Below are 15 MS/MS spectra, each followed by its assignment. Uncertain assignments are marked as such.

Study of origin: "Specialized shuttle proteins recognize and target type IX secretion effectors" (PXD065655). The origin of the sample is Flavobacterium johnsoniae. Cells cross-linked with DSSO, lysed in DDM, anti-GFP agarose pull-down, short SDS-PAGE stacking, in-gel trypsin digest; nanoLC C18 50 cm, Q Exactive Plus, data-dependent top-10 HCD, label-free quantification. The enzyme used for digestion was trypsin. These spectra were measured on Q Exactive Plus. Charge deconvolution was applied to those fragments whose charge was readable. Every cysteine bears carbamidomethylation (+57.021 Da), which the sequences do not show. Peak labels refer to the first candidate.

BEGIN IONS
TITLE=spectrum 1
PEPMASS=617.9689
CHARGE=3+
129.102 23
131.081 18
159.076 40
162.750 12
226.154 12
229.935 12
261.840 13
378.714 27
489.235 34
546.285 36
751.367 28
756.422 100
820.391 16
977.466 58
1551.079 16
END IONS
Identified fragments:
y1-H2O+	129.102
y2++	131.081
AS internal	159.076
y7++	378.714
y5+	546.285
y7+	756.422
b7+	820.391
Likeliest peptide: KYQNASQM(+15.99)EPIGDLNK
ID confidence: 0.90
Also possible: nothing close

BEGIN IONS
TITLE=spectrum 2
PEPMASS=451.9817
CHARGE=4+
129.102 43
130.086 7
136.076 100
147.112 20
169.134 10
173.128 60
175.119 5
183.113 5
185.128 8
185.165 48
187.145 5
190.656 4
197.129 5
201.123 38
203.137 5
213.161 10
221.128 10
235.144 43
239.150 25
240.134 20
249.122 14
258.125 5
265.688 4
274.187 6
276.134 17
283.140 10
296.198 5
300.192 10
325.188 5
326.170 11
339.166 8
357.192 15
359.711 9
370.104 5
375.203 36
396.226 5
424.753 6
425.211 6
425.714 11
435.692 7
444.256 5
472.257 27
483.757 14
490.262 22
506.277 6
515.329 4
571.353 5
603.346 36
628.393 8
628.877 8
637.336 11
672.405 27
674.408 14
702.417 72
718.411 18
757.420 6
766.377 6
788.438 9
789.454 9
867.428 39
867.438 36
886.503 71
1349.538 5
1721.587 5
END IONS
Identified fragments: none
Likeliest peptide: no reliable match

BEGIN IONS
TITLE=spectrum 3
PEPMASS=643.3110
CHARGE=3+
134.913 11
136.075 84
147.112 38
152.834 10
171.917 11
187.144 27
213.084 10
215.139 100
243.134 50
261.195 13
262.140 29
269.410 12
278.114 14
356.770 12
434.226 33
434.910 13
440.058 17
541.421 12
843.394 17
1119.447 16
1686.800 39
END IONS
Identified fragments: none
Likeliest peptide: no reliable match

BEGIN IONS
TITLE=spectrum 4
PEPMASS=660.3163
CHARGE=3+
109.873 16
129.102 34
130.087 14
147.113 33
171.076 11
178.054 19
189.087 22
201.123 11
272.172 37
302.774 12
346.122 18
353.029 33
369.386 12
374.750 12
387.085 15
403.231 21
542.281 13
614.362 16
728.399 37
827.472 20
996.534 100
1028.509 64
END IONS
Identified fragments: none
Likeliest peptide: not identified

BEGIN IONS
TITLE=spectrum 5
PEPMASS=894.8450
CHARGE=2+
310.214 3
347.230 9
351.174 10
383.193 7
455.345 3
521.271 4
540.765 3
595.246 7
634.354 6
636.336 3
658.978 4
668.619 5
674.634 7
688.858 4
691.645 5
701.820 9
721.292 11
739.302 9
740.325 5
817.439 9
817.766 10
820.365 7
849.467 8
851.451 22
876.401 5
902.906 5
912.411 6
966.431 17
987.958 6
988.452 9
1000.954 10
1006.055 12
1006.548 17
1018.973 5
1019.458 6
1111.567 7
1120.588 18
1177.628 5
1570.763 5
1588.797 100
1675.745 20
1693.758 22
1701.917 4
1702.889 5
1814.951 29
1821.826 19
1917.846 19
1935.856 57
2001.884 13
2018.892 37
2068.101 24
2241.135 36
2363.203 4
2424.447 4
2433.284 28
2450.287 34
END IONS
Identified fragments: none
Likeliest peptide: unassigned

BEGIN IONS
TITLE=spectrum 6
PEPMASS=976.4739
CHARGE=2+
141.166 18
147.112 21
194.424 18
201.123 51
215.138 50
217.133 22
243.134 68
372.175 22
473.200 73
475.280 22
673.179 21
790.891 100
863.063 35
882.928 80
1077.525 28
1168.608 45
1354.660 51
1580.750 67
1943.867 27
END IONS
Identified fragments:
y1+	147.112
a2+	215.138
b2+	243.134
b3+	372.175
y14++	790.891
y10+	1168.608
y12+	1354.660
y14+	1580.750
Likeliest peptide: LEEPEGETSDYETIVIK
ID confidence: 0.90
Also possible: nothing close

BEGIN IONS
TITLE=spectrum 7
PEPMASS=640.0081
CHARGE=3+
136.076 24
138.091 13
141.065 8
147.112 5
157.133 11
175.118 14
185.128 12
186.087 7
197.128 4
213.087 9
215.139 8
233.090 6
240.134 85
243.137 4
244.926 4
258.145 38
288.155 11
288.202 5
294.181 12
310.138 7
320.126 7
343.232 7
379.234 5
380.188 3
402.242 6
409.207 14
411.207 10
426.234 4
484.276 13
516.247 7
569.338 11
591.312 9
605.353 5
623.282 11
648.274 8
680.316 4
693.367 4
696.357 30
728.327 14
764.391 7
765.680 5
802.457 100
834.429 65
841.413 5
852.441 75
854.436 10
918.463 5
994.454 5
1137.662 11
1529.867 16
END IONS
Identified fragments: none
Likeliest peptide: no peptide assigned

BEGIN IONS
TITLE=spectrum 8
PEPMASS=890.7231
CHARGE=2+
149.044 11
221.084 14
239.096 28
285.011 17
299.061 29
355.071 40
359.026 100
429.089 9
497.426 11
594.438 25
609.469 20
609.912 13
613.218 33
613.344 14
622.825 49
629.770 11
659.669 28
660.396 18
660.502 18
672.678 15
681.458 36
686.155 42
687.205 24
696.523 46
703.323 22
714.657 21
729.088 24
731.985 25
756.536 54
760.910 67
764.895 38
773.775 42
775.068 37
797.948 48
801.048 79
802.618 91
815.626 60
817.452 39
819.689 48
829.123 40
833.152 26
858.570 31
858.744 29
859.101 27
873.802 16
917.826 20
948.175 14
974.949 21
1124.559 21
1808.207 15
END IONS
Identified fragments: none
Likeliest peptide: no peptide assigned

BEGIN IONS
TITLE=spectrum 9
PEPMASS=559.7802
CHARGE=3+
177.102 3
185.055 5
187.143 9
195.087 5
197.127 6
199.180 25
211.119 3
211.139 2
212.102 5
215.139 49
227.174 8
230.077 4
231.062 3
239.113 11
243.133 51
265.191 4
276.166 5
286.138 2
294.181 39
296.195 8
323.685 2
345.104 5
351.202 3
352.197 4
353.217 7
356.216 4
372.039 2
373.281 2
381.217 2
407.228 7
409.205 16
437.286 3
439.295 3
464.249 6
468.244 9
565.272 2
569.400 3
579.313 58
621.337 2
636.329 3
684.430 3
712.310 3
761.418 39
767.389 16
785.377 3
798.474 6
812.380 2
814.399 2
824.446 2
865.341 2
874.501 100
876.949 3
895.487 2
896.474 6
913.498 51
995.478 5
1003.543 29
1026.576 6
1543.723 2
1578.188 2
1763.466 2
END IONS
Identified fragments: none
Likeliest peptide: unidentified

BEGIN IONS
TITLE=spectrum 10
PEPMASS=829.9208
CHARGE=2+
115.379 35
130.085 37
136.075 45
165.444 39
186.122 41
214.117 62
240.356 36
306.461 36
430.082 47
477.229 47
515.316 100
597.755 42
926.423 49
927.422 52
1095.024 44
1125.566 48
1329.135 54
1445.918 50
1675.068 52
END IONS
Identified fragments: none
Likeliest peptide: unidentified

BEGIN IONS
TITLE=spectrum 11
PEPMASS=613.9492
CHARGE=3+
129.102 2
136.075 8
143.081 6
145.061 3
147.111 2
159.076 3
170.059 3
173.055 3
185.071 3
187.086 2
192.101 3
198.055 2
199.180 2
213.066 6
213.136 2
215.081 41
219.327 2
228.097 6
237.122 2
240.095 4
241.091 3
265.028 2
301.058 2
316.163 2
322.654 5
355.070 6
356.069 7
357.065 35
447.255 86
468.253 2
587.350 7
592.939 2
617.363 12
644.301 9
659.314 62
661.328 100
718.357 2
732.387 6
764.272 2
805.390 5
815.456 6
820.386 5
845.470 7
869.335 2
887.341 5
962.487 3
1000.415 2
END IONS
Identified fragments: none
Likeliest peptide: not identified

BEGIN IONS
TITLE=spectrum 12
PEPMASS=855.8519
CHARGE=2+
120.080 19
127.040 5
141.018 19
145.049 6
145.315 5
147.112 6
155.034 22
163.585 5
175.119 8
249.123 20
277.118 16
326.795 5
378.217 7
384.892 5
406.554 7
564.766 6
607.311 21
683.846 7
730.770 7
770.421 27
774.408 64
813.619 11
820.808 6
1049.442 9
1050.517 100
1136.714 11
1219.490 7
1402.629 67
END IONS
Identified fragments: none
Likeliest peptide: no reliable match

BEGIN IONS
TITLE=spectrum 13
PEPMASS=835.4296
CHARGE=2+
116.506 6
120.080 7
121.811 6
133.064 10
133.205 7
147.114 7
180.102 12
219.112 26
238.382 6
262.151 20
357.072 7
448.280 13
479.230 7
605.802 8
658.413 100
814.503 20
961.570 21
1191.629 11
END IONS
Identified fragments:
immonium F	120.080
y1+	147.114
b2+	219.112
y4+	448.280
b4+	479.230
y6+	658.413
y8+	814.503
y9+	961.570
y11+	1191.629
Likeliest peptide: FALM(+15.99)DDFGVPITSLK
ID confidence: 0.99
Also possible: nothing close

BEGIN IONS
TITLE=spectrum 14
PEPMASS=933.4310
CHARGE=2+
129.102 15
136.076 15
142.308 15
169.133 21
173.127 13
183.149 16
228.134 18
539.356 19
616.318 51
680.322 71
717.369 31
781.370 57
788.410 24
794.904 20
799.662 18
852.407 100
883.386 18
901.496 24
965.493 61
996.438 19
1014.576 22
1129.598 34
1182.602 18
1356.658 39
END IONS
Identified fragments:
immonium Y	136.076
y5+	680.322
y6-CH4SO+	717.369
y6+	781.370
y7-CH4SO+	788.410
y7+	852.407
y8-CH4SO+	901.496
y8+	965.493
y9-CH4SO+	1014.576
y10-CH4SO+	1129.598
y11+	1356.658
Likeliest peptide: FSQM(+15.99)YDLLATPNM(+15.99)FR
ID confidence: 0.90
Also possible: nothing close

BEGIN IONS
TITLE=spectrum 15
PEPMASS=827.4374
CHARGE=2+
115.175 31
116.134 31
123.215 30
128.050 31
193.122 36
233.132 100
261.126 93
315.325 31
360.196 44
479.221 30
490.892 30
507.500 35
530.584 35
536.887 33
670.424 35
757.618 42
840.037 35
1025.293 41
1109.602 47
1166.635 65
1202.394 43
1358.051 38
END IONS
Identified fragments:
a2+	233.132
b2+	261.126
b3+	360.196
y11+	1109.602
y12+	1166.635
Likeliest peptide: M(+15.99)IVQGGGPVLGYFATK
ID confidence: 0.90
Also possible: nothing close